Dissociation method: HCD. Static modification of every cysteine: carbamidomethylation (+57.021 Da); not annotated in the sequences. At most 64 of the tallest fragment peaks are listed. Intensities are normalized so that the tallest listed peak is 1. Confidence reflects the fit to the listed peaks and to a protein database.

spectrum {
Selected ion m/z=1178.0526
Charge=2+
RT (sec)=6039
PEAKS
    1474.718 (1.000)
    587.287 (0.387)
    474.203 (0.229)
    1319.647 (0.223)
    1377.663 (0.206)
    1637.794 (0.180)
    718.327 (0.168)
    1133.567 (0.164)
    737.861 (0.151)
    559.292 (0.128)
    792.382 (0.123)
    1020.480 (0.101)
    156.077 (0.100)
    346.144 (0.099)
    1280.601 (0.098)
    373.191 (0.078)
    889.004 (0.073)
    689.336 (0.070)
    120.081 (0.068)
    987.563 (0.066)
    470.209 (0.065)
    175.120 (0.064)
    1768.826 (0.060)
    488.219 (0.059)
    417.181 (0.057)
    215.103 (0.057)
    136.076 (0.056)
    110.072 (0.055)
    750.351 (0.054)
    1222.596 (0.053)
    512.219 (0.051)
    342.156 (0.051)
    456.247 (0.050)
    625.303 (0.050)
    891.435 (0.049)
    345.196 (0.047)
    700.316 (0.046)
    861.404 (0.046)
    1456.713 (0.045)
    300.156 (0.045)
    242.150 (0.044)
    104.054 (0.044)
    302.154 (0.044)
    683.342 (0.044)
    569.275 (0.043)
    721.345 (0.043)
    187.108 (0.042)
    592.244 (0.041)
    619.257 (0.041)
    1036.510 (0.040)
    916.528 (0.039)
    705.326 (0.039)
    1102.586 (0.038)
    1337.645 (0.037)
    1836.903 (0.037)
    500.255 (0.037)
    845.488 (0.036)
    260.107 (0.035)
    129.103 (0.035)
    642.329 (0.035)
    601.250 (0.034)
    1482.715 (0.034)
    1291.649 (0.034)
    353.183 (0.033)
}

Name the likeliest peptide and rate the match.
DVMAGLMYPPPLYDAHELWH 0.99

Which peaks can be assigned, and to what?
156.077 = y1+; 342.156 = y2+; 721.345 = y5+; 792.382 = y6+; 1280.601 = y10+; 1377.663 = y11+; 689.336 = y11++; 1474.718 = y12+; 737.861 = y12++; 1637.794 = y13+; 1768.826 = y14+; 215.103 = b2+; 346.144 = b3+; 417.181 = b4+; 474.203 = b5+; 587.287 = b6+; 718.327 = b7+; 1456.713 = y12-H2O+; 569.275 = b6-H2O+; 700.316 = b7-H2O+; 187.108 = a2+; 559.292 = a6+; 242.150 = int(AGL); 260.107 = int(MAG); 302.154 = int(VMA); 373.191 = int(MAGL); 683.342 = int(PPPLYD); 104.054 = Imm-M; 110.072 = Imm-H; 136.076 = Imm-Y